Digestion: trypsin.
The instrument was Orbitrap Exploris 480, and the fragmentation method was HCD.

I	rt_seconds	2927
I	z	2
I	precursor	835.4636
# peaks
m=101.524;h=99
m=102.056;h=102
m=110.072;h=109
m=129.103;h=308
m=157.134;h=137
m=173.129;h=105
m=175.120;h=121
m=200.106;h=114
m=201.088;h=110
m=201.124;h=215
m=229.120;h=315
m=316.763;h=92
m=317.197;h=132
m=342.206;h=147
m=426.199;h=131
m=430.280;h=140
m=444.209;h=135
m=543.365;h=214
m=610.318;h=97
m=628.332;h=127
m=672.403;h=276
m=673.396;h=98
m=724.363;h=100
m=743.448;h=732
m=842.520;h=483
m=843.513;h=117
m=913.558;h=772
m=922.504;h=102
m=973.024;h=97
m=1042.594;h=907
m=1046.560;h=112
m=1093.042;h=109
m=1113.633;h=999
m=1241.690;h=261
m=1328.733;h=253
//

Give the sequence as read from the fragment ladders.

The precursor ion (m/z 835.4636, charge 2+) has a neutral mass of 1668.913 Da.

Beginning at water plus a proton (19.018), read the y ions from the C-terminus:
y1 175.120: +156.102 = R
y3 317.197: +142.077 = maybe A + A
y4 430.280: +113.083 = L/I
y5 543.365: +113.085 = L/I
y6 672.403: +129.038 = E
y7 743.448: +71.045 = A
y8 842.520: +99.072 = V
y9 913.558: +71.038 = A
y10 1042.594: +129.036 = E
y11 1113.633: +71.039 = A
y12 1241.690: +128.057 = Q
y13 1328.733: +87.043 = S
Last y ion to whole peptide (MH+): 341.19 = an unassigned stretch

Here is the b series, read from the N-terminus and starting from a proton (1.007):
b2 229.120: +228.113 = a gap (could be D + L/I, or E + V, or M + P, in either order)
b3 342.206: +113.086 = L/I
b? 628.332: +286.126 = an unassigned stretch

These singly charged ions give only part of the sequence: (228.113 Da)LSQAEAVAELL(142.077 Da)R. L stands for leucine or isoleucine, which have the same mass.

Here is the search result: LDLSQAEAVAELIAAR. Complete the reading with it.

228.113 = LD (calculated 228.111)
142.077 = AA (calculated 142.074)
Calculated mass 1668.905 Da; observed 1668.913 Da.

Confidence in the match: very strong
Labelled peaks:
  102.06 immonium E
  175.12 y1
  200.11 internal QA
  201.09 internal AE
  201.12 a2
  229.12 b2
  317.20 y3
  342.21 b3
  430.28 y4
  444.21 internal DLSQ
  543.37 y5
  610.32 b6-H2O
  628.33 b6
  672.40 y6
  743.45 y7
  842.52 y8
  913.56 y9
  1042.59 y10
  1113.63 y11
  1241.69 y12
  1328.73 y13